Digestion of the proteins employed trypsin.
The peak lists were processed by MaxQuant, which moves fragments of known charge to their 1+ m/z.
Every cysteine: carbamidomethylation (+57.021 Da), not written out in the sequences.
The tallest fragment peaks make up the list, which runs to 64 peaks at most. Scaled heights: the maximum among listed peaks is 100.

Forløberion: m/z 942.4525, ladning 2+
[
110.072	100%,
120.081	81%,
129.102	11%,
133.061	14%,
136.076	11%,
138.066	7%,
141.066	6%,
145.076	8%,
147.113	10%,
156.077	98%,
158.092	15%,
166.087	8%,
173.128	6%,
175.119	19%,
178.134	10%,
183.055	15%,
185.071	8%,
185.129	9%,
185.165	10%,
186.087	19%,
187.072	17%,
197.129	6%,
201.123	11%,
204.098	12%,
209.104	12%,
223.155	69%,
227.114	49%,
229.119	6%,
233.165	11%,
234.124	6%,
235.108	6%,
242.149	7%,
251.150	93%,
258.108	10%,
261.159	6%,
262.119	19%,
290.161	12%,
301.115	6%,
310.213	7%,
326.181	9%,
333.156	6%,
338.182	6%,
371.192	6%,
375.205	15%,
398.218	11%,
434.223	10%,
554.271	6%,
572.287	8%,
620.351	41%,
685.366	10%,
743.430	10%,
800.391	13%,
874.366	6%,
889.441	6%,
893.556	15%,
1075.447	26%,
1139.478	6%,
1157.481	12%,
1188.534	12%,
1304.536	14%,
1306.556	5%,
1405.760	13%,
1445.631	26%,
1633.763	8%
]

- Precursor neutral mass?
  1882.890 Da, which is the difference m/z − 1.00728 multiplied by 2.

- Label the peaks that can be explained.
  156.077 (y1), 227.114 (y2), 326.181 (y3), 1633.763 (y14), 251.150 (b2), 338.182 (b3), 572.287 (b5), 685.366 (b6), 800.391 (b7), 1075.447 (b9), 1188.534 (b10), 1445.631 (b12), 138.066 (y1-H2O), 209.104 (y2-H2O), 554.271 (b5-H2O), 223.155 (a2), 173.128 (int LS-CO), 201.123 (int LS), 229.119 (int LD), 233.165 (int FL-CO), 235.108 (int SF), 242.149 (int LQ), 258.108 (int QE), 261.159 (int FL), 371.192 (int LQE), 110.072 (Imm-H), 120.081 (Imm-F)

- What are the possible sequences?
  HLSSFLDCDLQELVAH
Est. probability: 0.99

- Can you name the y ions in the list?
  y1, y2, y3 and y14.

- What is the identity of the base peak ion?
  Identity of m/z 110.072: Imm-H - the immonium ion of histidine.

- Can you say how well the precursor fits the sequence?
  Using the theoretical m/z of 942.4515, one obtains an error of +1.1 ppm.